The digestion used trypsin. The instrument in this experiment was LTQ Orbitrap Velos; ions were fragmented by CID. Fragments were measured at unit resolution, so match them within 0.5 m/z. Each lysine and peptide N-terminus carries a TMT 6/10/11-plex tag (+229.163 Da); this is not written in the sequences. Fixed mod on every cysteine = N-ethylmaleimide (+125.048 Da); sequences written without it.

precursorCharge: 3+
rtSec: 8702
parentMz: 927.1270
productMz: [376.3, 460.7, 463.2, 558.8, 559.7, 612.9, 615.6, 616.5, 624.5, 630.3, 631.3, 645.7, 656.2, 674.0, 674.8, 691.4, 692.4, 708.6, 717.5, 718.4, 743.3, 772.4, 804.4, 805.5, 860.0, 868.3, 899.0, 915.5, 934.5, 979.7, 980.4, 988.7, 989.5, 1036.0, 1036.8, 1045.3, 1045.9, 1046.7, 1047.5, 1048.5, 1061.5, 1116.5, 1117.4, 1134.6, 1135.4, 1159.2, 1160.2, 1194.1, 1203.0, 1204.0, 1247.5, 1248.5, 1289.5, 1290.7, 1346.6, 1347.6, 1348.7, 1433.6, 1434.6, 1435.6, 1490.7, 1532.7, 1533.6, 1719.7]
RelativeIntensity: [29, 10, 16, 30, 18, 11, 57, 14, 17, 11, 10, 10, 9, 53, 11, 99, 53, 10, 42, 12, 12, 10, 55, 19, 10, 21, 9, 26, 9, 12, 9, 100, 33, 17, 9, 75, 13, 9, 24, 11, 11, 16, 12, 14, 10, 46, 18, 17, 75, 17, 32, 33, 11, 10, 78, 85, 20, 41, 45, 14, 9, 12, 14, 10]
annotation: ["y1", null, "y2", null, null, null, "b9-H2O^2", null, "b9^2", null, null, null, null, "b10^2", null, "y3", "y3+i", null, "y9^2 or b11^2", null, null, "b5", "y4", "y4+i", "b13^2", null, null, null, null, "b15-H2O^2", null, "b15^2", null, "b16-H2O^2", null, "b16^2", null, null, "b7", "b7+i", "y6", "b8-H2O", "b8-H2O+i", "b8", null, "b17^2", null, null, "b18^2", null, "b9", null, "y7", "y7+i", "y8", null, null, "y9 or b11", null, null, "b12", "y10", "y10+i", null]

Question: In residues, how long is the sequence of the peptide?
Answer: It has 19 residues.

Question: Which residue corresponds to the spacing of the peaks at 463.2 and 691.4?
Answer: A difference of 228.2 is observed; it matches cysteine (C) with N-ethylmaleimide, residue mass 228.1.

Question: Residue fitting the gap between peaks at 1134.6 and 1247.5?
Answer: For a gap of 112.9, the match is leucine or isoleucine (L/I), with residue mass 113.1.

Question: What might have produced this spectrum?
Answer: LCGSGFQSIVSGCQEICSK (almost certain, 99%)

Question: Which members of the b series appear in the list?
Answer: b5, b7, b8, b9, b10, b12, b13, b15, b16, b17 and b18.